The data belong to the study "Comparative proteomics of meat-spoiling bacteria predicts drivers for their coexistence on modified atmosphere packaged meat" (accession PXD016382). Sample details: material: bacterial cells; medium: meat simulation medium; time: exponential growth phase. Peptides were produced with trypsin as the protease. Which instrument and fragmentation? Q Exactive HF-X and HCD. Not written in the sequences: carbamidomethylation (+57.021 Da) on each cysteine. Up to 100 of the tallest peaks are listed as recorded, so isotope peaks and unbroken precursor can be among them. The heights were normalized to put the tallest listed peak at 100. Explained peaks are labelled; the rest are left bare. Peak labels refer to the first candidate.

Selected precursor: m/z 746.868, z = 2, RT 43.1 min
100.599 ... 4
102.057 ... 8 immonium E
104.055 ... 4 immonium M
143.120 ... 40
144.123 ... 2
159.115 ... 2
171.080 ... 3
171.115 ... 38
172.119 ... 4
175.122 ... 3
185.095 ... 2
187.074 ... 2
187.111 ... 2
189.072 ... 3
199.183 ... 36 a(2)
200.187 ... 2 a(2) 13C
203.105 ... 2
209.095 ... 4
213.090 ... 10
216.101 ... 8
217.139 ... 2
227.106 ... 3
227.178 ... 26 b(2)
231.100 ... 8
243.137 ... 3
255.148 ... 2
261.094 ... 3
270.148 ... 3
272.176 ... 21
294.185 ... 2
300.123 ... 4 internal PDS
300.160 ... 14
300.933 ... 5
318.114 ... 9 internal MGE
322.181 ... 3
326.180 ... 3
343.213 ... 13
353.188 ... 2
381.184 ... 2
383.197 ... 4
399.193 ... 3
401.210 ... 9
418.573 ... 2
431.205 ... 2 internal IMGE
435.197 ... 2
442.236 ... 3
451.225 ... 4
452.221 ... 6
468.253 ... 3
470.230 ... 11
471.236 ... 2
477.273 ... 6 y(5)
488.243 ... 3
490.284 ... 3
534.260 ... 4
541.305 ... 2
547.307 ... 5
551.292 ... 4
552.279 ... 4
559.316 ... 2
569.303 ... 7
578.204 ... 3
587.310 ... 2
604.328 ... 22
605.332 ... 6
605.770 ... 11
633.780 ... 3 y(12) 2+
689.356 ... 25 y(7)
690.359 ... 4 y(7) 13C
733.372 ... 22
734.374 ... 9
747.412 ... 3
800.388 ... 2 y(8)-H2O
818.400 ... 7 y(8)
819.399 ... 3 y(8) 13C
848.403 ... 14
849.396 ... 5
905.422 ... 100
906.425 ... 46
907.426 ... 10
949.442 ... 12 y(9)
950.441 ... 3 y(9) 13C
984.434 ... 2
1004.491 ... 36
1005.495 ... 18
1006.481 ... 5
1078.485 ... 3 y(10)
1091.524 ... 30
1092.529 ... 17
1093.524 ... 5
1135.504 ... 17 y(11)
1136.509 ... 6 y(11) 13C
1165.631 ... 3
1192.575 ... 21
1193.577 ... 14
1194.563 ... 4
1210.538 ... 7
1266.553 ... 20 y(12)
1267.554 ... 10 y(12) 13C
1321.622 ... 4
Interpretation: IIMGEMEPDSGSVK 98%
PTMs: none | Elemental formula: C62H105N15O23S2 | Monoisotopic mass: 1491.6949 Da | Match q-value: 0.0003 | From protein: ATP-binding cassette domain-containing protein (RAK27_02555, A0AAW9JV58) | Location: 364-377
Further peaks fit a co-eluting peptide: GLETSVGDEGGFAPR (2+), giving b(2) 171.115, y(1) 175.122, y(2) 272.176, b(3) 300.160, y(3) 343.213, b(4) 401.210, b(5) 488.243, y(4) 490.284, y(5) 547.307, b(6) 587.310, y(6) 604.328, y(7) 733.372, y(8) 848.403, y(9) 905.422, y(10) 1004.491, y(11) 1091.524, y(12) 1192.575, y(13) 1321.622